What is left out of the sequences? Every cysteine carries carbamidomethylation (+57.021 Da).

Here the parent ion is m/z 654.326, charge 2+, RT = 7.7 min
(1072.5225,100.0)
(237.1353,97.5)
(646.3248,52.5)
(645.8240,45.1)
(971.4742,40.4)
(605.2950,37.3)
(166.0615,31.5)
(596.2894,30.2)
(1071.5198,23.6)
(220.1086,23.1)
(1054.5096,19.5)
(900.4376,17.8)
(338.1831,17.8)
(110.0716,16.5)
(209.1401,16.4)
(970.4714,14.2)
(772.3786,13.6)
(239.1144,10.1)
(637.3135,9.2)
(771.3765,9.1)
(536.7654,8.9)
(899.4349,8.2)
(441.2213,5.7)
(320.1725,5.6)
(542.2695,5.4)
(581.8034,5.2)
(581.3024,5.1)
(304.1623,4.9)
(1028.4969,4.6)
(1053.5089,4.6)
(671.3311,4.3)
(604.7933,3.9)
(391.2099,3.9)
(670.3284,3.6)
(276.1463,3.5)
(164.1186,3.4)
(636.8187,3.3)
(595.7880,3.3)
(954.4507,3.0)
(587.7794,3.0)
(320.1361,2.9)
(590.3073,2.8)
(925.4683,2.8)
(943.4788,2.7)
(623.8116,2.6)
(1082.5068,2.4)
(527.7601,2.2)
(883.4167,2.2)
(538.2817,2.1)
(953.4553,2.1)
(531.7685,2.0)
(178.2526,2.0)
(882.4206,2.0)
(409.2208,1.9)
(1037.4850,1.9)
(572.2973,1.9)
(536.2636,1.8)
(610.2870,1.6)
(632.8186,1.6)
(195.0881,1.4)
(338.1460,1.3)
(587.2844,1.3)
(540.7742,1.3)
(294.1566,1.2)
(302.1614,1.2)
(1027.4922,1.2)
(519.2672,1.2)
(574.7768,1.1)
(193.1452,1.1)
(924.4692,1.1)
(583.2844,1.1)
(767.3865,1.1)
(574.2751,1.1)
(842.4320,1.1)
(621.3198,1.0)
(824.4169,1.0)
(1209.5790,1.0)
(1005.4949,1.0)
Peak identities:
  304.1623 y2 +RE
  441.2213 y3 +H
  542.2695 y4 +T
  670.3284 y5 +Q
  771.3765 y6 +T
  899.4349 y7 +Q
  970.4714 y8 +A
  1071.5198 y9 +T
  536.2636 y9 2+
  604.7933 y10 2+ +H
  237.1353 b2 +VH
  338.1831 b3 +T
  409.2208 b4 +A
  1053.5089 y9-H2O
  595.7880 y10-H2O 2+
  320.1725 b3-H2O
  391.2099 b4-H2O
  519.2672 b5-H2O
  209.1401 a2
  239.1144 internal HT
  110.0716 Imm-H
Shortlist:
#1 VHTAQTQTHRE, confident, 99%
Modifications: none; Molecular formula: C53H86N20O19; Calculated mass: 1306.6378 Da; Cleavages seen: 9 of 10

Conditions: Organism: Homo sapiens. Recorded for this sample: material: cell lysate affinity pull-down; extract: anti-HA pull-down. Protein cleavage by Glu-C. Instrument and fragmentation method: Orbitrap Fusion Lumos, HCD.